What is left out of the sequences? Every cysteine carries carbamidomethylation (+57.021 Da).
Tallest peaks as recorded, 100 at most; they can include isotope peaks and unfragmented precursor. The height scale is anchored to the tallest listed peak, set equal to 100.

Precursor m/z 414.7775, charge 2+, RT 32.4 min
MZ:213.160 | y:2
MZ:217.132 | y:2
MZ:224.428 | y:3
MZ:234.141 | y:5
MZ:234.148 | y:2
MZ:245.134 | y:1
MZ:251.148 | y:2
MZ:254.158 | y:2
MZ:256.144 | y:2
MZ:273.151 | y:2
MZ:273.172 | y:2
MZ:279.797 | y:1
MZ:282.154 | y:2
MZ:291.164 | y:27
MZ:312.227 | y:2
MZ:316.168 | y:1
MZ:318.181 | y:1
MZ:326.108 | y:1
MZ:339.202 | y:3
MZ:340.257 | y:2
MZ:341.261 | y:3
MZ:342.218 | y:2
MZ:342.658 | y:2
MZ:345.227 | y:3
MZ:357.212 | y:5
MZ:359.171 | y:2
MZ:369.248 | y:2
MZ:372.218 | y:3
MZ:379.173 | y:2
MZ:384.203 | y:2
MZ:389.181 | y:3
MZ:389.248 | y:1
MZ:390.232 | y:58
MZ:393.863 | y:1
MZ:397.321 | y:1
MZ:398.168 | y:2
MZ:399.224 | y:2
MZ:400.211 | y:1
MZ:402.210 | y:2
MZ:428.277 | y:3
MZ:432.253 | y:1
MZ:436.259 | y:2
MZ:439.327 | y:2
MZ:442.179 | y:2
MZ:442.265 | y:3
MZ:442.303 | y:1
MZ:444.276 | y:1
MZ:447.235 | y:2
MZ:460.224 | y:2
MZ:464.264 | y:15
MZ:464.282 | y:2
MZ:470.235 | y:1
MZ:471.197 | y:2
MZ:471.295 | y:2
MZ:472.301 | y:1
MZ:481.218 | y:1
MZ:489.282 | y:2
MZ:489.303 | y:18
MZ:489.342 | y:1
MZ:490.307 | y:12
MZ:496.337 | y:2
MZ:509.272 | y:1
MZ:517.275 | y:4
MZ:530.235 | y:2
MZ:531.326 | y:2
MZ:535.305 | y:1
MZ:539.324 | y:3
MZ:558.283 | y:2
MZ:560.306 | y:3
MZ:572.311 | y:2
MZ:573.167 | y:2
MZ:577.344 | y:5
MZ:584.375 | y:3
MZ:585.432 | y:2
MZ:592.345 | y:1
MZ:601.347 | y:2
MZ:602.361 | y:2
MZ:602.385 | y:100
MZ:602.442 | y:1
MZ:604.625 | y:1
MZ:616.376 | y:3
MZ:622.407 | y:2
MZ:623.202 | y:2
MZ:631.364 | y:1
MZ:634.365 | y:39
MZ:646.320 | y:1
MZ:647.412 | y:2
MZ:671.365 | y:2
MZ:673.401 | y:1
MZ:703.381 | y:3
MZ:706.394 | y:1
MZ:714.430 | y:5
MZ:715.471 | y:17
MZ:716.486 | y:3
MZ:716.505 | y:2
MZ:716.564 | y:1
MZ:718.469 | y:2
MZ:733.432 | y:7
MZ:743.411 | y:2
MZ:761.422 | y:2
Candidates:
  LILVVGSK: 99%
Modified residues: none | Molecular formula: C39H73N9O10 | Theoretical neutral mass: 827.5480 Da | Precursor mass error: -9.2 ppm | Share of listed intensity explained: 51% | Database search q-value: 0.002 | Source protein: 4-hydroxy-3-methylbut-2-enyl diphosphate reductase (ispH, Q9A345) | Organism: Caulobacter vibrioides | Cleavage: one end was not made by the enzyme
Assigned peaks: 602.39 [y6], 390.23 [y4], 291.16 [y3], 489.30 [y5], 715.47 [y7], 372.22 [y4-18], 584.38 [y6-18], 340.26 [b3], 234.15 [y2], 213.16 [internal LV], 439.33 [b4], 471.30 [y5-18], 312.23 [internal LVV], 369.25 [internal LVVG], 273.15 [y3-18]

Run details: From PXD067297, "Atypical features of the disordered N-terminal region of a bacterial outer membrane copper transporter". The biological source of the sample is Caulobacter vibrioides NA1000. Proteins were cut into peptides with trypsin. Measured on timsTOF Pro.